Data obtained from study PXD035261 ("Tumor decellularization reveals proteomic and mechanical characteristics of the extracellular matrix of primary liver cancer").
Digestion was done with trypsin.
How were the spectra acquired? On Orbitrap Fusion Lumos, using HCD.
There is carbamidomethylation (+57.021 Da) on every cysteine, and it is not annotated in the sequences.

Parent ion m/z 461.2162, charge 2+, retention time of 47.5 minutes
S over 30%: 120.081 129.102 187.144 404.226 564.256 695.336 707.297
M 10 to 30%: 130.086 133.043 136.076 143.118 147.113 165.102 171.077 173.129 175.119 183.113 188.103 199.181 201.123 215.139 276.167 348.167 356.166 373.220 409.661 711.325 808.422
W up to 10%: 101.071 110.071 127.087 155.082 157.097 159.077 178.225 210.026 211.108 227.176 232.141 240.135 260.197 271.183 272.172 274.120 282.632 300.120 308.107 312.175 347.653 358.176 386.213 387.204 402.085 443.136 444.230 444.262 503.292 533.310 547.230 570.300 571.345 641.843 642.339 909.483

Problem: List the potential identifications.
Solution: (-17.03)-QVFCQTR
How sure: highly likely, 95%
Also possible: none

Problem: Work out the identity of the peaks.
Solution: 101.071 imm. Q, 120.081 imm. F, 133.043 imm. C(cam), 175.119 y1, 183.113 a2, 211.108 b2, 274.120 y4-NH3^2, 276.167 y2, 282.632 y4^2, 347.653 y5-NH3^2, 356.166 y5^2, 358.176 b3, 386.213 y3-H2O, 404.226 y3, 547.230 y4-NH3, 564.256 y4, 711.325 y5

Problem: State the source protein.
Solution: ADAMTS-like protein 1 (ADAMTSL1, Q8N6G6), residues 1633 to 1639.

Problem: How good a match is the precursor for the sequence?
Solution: The m/z calculates to 461.2160, so the error is +0.4 ppm.